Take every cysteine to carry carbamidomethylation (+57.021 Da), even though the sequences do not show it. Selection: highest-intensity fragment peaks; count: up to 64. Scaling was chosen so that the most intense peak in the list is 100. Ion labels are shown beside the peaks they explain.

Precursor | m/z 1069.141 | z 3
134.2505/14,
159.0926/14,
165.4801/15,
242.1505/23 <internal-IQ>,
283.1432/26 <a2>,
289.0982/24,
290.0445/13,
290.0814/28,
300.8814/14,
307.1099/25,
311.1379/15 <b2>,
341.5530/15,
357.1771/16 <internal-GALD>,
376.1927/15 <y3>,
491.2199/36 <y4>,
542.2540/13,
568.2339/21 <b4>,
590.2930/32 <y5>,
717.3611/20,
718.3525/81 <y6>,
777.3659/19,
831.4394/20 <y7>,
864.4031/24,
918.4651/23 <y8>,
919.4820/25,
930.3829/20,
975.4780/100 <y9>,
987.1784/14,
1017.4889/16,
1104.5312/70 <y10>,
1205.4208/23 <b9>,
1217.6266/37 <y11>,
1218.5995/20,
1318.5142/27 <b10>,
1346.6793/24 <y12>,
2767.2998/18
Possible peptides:
1) FYEQYDDDEIGALDNAELEGSIQVDSNR [99%]
PTMs: none
Chemical formula: C136H201N35O55
Calculated monoisotopic mass: 3204.4007 Da
Matched intensity: 63%
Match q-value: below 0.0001
Species: Homo sapiens
Order not fixed by the main ion series: F1-Y2, E3-Q4, Y5-E9, G11-A16, S26-R28

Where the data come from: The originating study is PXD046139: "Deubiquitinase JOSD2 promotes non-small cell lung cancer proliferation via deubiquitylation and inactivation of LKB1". Derived from Homo sapiens. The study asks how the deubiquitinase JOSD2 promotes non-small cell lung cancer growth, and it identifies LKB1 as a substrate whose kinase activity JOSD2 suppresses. 293FT/293T cells expressing JOSD2-HA or JOSD2-SBP (or vector); NP40/RIPA lysis; HA-bead or streptavidin pull-down; on-bead trypsin digestion; LC-MS/MS on a Q Exactive Plus. Protease used: trypsin. Fragmentation: HCD; instrument: Q Exactive Plus.